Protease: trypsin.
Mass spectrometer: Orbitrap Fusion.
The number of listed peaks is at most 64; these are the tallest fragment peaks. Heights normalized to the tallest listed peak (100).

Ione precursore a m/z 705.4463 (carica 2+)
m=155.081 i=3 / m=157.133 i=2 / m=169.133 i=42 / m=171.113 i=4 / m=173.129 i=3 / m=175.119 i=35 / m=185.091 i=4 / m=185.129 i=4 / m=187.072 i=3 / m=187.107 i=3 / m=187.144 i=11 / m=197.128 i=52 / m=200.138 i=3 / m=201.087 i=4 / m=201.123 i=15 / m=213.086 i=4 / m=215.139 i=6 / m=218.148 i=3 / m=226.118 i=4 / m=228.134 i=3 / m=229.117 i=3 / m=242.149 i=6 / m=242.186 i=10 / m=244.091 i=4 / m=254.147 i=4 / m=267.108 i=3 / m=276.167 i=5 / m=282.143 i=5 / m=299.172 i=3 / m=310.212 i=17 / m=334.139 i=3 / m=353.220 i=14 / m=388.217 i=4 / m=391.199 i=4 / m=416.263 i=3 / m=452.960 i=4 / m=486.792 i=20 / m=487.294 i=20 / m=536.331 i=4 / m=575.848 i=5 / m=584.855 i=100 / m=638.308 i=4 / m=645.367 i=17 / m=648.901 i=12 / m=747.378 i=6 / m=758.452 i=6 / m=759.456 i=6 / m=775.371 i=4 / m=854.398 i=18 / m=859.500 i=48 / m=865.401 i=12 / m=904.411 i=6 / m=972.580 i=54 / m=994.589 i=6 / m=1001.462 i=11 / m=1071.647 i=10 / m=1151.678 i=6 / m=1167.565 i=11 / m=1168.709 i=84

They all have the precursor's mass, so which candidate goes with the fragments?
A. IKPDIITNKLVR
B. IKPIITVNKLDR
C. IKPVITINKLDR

Best fit: C
Count the b and y ions that match: 7 for A, 8 for B and 12 for C.

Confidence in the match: secure
Marked peaks:
- 175.119: y1 +R
- 645.367: y5
- 758.452: y6 +I
- 859.500: y7 +T
- 972.580: y8 +I
- 486.792: y8++
- 1071.647: y9 +V
- 536.331: y9++
- 1168.709: y10 +P
- 584.855: y10++
- 648.901: y11++ +K
- 242.186: b2 +IK
- 1151.678: y10-NH3
- 575.848: y10-H2O++
- 169.133: int. PV-CO
- 187.144: int. IT-CO
- 197.128: int. PV
- 200.138: int. IN-CO
- 201.123: int. LD-CO
- 215.139: int. IT
- 228.134: int. IN
- 229.117: int. LD
- 310.212: int. PVI
- 487.294: y8++ M+1